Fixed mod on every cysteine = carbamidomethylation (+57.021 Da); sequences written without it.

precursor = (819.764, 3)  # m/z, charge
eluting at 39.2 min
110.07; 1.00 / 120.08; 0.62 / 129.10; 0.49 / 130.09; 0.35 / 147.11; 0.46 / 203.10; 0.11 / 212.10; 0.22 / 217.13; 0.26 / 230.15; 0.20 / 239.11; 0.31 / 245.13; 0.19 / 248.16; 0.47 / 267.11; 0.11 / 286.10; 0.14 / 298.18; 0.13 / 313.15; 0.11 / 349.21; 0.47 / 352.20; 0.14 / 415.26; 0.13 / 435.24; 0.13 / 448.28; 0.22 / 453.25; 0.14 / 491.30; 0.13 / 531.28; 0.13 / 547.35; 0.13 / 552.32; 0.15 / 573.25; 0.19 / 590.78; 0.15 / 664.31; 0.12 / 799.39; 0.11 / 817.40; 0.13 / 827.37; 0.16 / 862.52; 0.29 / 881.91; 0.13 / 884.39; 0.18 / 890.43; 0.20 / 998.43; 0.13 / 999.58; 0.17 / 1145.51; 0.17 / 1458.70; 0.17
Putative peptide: FPNTTHEGFNVTLHTTLVVTTK (99%)
Matched intensity: 85%
Observed mass: 2456.270 Da
Order not shown by the fragments: F1-P2, N3-E7, F9-N10, V11-L13, T15-L17
Peak identities: {"y1 +K": 147.11, "y2 +T": 248.16, "y3 +T": 349.21, "y4 +V": 448.28, "y5 +V": 547.35, "y8 +TTL": 862.52, "y9 +H": 999.58, "b2 +FP": 245.13, "b7": 827.37, "b8 +G": 884.39, "b10 +FN": 1145.51, "b10(2+)": 573.25, "b13 +VTL": 1458.70, "y1-H2O": 129.10, "y1-NH3": 130.09, "y2-H2O": 230.15, "y9-H2O(2+)": 491.30, "b12-H2O(2+)": 664.31, "b16-H2O(2+)": 890.43, "a2": 217.13, "internal-TT": 203.10, "internal-PN": 212.10, "internal-TH": 239.11, "internal-HE": 267.11, "internal-PNT": 313.15, "internal-TLH": 352.20, "internal-TTLV": 415.26, "internal-TLHT": 453.25, "imm H": 110.07, "imm F": 120.08}

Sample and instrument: The fragmentation method was HCD. Sample: chemically synthesised peptides.